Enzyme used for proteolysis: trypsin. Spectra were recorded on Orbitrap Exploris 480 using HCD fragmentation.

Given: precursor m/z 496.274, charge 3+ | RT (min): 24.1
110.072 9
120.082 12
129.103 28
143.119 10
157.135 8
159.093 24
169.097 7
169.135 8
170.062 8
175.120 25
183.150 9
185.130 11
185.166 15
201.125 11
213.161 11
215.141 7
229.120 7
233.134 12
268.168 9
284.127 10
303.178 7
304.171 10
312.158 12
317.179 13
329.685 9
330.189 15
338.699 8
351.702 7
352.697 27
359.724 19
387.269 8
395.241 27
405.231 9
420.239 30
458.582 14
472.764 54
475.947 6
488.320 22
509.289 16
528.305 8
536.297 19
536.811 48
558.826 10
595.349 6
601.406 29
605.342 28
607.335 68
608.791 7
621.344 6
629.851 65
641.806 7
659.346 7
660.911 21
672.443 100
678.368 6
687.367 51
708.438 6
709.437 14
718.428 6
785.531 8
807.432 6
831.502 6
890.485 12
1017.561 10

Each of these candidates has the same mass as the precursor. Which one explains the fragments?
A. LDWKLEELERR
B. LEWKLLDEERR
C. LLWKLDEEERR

A fits best.

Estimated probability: 99%
Assigned peaks:
y(1): 175.120
y(5)^2: 351.702
y(7)^2: 472.764
y(8)^2: 536.811
y(9)^2: 629.851
y(9)^3: 420.239
y(10)^2: 687.367
y(10)^3: 458.582
b(2): 229.120
y(8)-NH3^2: 528.305
y(9)-NH3^2: 621.344
y(10)-H2O^2: 678.368
a(2): 201.125
immonium W: 159.093
Likely also present: APARPNPIALTLVR (3+), giving b(2) 169.097, y(4) 488.320, y(5) 601.406, b(6) 607.335, y(6) 672.443, y(7) 785.531